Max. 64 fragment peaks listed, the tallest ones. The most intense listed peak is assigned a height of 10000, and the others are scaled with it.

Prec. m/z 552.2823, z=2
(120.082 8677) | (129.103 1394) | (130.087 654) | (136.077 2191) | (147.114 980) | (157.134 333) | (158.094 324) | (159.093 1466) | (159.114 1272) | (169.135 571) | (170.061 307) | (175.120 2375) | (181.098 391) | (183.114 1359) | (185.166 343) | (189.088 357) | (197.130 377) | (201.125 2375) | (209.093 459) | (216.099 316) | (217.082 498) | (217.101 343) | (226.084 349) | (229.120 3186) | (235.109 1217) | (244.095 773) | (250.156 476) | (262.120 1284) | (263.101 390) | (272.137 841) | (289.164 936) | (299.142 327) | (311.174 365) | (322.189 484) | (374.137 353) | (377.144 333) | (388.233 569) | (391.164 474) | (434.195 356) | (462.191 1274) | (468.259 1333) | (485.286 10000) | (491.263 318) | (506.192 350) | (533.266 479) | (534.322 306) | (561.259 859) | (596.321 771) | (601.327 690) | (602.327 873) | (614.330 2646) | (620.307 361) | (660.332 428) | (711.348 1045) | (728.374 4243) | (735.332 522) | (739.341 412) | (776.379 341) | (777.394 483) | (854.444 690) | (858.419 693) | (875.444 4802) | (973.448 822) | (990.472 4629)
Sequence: IDFNEPVNR
Chance of being right: 99%
Cleavages seen: 8 of 8
Protein match: Cystathionine beta-synthase (A0A8R2R3R1)
Taxon: Bombyx mori
Annotated peaks:
175.120: y1
289.164: y2
388.233: y3
485.286: y4
614.330: y5
728.374: y6
875.444: y7
990.472: y8
229.120: b2
158.094: y1-NH3
272.137: y2-NH3
468.259: y4-NH3
596.321: y5-H2O
711.348: y6-NH3
858.419: y7-NH3
973.448: y8-NH3
201.125: a2
169.135: internal-PV-CO
197.130: internal-PV
216.099: internal-NE-CO
226.084: internal-NE-H2O
244.095: internal-NE
262.120: internal-FN
311.174: internal-PVN
391.164: internal-FNE
506.192: internal-DFNE
120.082: immonium F

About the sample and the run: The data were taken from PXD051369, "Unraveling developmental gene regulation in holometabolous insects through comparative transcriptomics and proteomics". This sample is of Bombyx mori origin. Digestion: trypsin. Acquired on Orbitrap Exploris 480 with HCD.